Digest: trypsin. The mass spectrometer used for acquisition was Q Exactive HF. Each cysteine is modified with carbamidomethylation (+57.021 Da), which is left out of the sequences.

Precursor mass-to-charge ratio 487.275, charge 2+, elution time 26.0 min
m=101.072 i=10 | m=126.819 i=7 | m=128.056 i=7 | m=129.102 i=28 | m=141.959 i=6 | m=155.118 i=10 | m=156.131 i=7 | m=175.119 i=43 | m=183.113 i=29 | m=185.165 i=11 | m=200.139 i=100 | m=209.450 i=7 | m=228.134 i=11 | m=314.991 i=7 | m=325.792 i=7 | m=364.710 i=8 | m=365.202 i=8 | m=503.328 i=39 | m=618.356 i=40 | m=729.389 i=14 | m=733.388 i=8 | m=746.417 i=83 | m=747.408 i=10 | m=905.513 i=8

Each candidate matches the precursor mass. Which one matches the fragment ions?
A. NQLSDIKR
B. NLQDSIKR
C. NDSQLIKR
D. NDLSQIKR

Choice B, NLQDSIKR. b and y ions matched in the spectrum: 2 for A, 5 for B, 1 for C and 1 for D.

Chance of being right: 98%
Peak identities:
101.072  immonium Q
175.119  y1+
200.139  a2+
228.134  b2+
364.710  y6-H2O++
503.328  y4+
618.356  y5+
729.389  y6-NH3+
746.417  y6+